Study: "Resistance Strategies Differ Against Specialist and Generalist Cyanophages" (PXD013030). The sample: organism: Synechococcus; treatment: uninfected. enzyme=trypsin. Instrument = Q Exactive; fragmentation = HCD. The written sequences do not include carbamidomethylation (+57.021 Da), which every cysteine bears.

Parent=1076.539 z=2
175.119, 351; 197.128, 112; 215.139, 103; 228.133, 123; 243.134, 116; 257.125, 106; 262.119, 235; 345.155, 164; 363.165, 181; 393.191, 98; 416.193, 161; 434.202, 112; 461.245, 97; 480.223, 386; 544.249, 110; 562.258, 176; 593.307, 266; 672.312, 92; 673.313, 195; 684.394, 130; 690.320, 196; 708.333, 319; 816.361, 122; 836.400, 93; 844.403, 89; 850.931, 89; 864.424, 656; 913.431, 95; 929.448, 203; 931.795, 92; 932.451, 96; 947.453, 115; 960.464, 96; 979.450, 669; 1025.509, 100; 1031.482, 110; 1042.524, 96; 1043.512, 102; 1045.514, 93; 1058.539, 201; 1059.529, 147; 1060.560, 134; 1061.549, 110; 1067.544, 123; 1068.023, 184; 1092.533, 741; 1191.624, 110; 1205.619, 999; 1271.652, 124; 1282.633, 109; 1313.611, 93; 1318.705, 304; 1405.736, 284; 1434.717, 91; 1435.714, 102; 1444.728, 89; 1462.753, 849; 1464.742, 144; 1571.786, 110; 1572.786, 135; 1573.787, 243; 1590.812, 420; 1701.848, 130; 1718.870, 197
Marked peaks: 175.119 is y1 +R | 393.191 is y3 +SM | 480.223 is y4 +S | 593.307 is y5 +I | 708.333 is y6 +D | 864.424 is y8 +GV | 979.450 is y9 +D | 1092.533 is y10 +L | 1205.619 is y11 +L | 1318.705 is y12 +I | 1405.736 is y13 +S | 1462.753 is y14 +G | 1590.812 is y15 +Q | 1718.870 is y16 +Q | 262.119 is b2 +FN | 363.165 is b3 +T | 434.202 is b4 +A | 562.258 is b5 +Q | 690.320 is b6 +Q | 947.453 is b9 +GSI | 1444.728 is b14 | 1573.787 is y15-NH3 | 1701.848 is y16-NH3 | 850.931 is y16-H2O^2 | 345.155 is b3-H2O | 416.193 is b4-H2O | 544.249 is b5-H2O | 672.312 is b6-H2O | 816.361 is b8-H2O | 929.448 is b9-H2O | 1042.524 is b10-H2O | 1043.512 is b10-NH3 | 1068.023 is p-NH3^2 | 257.125 is internal-QQ
Top candidate: FNTAQQGSILLDGVDISSMR 99%
Monoisotopic mass: 2151.0630 Da
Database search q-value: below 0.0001
Order taken from the database: F1-N2, G13-V14, S18-M19